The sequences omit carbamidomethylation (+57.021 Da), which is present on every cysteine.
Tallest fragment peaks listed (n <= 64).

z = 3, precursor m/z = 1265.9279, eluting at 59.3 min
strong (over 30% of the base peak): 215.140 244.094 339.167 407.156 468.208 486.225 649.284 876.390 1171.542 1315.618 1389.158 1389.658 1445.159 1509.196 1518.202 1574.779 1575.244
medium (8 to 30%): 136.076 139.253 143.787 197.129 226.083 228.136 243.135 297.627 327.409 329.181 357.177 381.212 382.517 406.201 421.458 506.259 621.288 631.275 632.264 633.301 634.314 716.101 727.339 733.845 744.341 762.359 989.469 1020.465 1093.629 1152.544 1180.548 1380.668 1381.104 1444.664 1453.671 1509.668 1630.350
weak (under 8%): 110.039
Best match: ELNEYLEQFVGDQEAWHELAELYINEHDYAK
Posterior probability: 90%
Chemical formula: C172H243N41O57 | Calculated monoisotopic mass: 3794.7377 Da | Intensity explained: 70% | Cleavages seen: 12 of 30 | From protein: ER membrane protein complex subunit 2 (EMC2, Q15006) | Residues: 143-173 | Protein's organism: Homo sapiens | Measured neutral mass: 3794.762 Da | Order not shown by the fragments: E1-L2, E7-Q8, V10-L22, N25-E26, H27-D28, Y29-K31
Explained peaks: b4-H2O+ at 468.208 | internal-NEY at 407.156 | b3-H2O+ at 339.167 | y23++ isotope at 1389.658 | y22++ at 1315.618 | y24-NH3++ isotope at 1445.159 | internal-NE at 244.094 | b25-NH3++ at 1509.196 | b5+ at 649.284 | b4+ at 486.225 | y7+ at 876.390 | y23++ at 1389.158 | a2+ at 215.140 | y19-NH3++ at 1171.542 | y6-H2O+ at 744.341 | internal-NE-H2O at 226.083 | y5+ at 633.301 | b5-NH3+ at 632.264 | a5+ at 621.288 | b3+ at 357.177 | y9+ at 1152.544 | b5-H2O+ at 631.275 | y24-NH3++ at 1444.664 | b6+ at 762.359 | b2+ at 243.135 | y8+ at 989.469 | y3+ at 381.212 | imm(Y) at 136.076 | internal-EYL at 406.201 | a3+ at 329.181 | internal-LN at 228.136

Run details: The biological material was derived from Homo sapiens. The protease used was trypsin. Acquired with HCD fragmentation.